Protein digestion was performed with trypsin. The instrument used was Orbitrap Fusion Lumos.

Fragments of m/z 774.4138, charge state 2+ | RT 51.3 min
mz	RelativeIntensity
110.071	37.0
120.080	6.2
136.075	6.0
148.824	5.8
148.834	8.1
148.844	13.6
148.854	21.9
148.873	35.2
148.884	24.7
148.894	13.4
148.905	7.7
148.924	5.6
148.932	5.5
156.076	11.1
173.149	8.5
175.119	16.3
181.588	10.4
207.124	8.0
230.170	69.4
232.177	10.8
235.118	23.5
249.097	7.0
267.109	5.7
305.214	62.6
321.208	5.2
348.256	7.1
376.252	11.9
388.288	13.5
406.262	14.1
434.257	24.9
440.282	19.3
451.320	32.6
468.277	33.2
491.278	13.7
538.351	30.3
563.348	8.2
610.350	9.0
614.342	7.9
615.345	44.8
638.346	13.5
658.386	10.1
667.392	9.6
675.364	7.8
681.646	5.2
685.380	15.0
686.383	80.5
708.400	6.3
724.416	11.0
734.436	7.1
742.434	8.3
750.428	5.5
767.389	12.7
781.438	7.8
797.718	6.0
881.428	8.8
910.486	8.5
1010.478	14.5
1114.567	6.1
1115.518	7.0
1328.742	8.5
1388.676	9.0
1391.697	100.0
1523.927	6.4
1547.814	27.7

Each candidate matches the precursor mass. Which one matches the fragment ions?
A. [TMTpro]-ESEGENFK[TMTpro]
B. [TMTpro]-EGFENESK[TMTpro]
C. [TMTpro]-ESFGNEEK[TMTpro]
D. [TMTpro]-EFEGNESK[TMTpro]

Choice B ([TMTpro]-EGFENESK[TMTpro]). Matching the b and y ions to the spectrum gives 3 for A, 12 for B, 3 for C and 9 for D.

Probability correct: 0.99
Explained peaks:
120.080: immonium F
305.214: tag ion
406.262: a1
434.257: b1
451.320: y1
491.278: b2
538.351: y2
610.350: a3
638.346: b3
667.392: y3
767.389: b4
781.438: y4
881.428: b5
910.486: y5
1010.478: b6
1114.567: y7
1547.814: precursor